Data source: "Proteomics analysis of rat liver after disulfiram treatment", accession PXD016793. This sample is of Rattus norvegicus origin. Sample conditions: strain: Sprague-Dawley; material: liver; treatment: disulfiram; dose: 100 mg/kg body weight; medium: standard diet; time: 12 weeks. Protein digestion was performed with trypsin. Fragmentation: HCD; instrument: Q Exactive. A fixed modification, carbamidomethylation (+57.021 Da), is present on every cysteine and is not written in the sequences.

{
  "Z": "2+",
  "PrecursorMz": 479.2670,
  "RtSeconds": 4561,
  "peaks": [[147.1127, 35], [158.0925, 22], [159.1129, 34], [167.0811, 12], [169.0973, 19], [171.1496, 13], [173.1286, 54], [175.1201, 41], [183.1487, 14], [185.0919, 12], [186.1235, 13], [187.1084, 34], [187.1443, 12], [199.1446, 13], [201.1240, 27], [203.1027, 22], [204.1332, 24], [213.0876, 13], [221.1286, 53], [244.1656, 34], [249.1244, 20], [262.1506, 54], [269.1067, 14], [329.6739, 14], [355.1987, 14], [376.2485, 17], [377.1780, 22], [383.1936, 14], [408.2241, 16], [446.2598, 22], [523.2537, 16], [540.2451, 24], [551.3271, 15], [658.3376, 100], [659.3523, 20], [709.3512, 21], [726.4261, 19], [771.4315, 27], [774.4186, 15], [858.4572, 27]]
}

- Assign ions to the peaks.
  147.1127	y1
446.2598	y4
658.3376	y6
329.6739	y6^2+
771.4315	y7
858.4572	y8
187.1084	b2
169.0973	b2-18
159.1129	a2
383.1936	internal LPDG

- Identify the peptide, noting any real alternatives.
  VSLPDGLEK 0.99

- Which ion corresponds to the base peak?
  The signal at m/z 658.3376 corresponds to y6, namely the last 6 residues (PDGLEK), charge 1+.